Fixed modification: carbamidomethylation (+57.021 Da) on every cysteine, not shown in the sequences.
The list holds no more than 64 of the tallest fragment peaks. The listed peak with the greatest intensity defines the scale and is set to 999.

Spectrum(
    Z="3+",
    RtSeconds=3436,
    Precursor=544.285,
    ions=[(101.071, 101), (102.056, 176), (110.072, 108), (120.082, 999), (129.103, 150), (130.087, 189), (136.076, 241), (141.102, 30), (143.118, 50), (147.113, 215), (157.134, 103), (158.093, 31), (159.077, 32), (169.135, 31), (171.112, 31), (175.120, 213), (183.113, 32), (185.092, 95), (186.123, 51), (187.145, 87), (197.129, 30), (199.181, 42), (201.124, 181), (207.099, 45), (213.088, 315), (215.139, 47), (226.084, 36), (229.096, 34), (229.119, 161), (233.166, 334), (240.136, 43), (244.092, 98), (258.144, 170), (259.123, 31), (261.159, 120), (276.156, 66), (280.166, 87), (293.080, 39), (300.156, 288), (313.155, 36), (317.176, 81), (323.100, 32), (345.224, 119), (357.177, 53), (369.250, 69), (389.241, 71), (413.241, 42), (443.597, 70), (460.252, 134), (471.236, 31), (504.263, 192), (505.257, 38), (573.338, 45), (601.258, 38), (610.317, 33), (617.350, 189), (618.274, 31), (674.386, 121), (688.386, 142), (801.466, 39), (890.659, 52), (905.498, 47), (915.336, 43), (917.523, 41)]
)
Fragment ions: 120.082 imm(F); 233.166 a2; 300.156 DIA internal; 147.113 y1; 504.263 y4; 130.087 y1-NH3; 617.350 y5; 102.056 imm(E); 258.144 y2-H2O; 129.103 y1-H2O; 688.386 y6; 261.159 b2; 389.241 y3; 276.156 y2; 357.177 LEN internal; 413.241 DIAI internal; 801.466 y7; 601.258 b5-NH3
Candidate: FLENNPDIAIDLEK [high, 99%]
Modifications: none
Cleavages seen: 8 of 13
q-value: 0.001
Precursor neutral mass: 1629.833 Da

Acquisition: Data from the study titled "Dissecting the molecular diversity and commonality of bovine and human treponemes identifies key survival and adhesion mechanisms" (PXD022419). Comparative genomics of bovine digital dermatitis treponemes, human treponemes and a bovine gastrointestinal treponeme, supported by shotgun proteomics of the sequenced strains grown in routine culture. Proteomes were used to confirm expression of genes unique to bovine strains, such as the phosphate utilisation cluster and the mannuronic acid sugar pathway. Recorded for this sample: material: cell pellet. Digest: trypsin. The instrument was Q Exactive.